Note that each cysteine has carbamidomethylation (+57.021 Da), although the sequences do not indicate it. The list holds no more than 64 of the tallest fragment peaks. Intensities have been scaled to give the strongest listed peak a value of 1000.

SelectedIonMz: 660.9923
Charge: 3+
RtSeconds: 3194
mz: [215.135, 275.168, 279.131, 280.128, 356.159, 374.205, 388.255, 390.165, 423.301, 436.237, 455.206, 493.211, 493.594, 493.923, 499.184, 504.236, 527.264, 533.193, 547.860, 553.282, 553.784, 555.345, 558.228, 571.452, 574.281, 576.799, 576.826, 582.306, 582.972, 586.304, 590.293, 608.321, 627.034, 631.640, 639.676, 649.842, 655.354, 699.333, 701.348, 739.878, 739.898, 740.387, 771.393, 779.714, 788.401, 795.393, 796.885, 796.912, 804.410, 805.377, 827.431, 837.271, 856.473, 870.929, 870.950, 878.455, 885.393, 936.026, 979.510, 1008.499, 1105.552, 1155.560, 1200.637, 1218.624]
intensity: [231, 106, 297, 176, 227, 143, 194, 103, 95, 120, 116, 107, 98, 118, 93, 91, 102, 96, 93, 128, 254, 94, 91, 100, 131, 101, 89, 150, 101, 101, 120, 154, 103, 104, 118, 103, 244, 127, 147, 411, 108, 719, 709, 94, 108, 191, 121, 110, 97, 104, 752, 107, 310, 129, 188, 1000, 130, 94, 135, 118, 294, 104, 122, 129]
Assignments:
y2: 279.131
y7++: 436.237
y8: 1008.499
y9: 1105.552
y9++: 553.282
y10: 1218.624
y12++: 739.878
y13++: 804.410
y10-H2O: 1200.637
y13-H2O++: 795.393
b3-H2O: 356.159
a2: 215.135
y12++ isotope: 740.387
Candidate: ELMEPYIPHYTSLKPY
Est. probability: 90%
Modified residues: none
Calculated monoisotopic mass: 1979.9703 Da
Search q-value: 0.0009
Cleavage: one end was not made by the enzyme

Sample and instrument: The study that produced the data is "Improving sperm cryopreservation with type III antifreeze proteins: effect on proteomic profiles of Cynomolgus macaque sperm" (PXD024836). Sample conditions: organism: Macaca fascicularis; material: sperm. Peptides were produced with trypsin as the protease. The spectra were recorded on timsTOF Pro.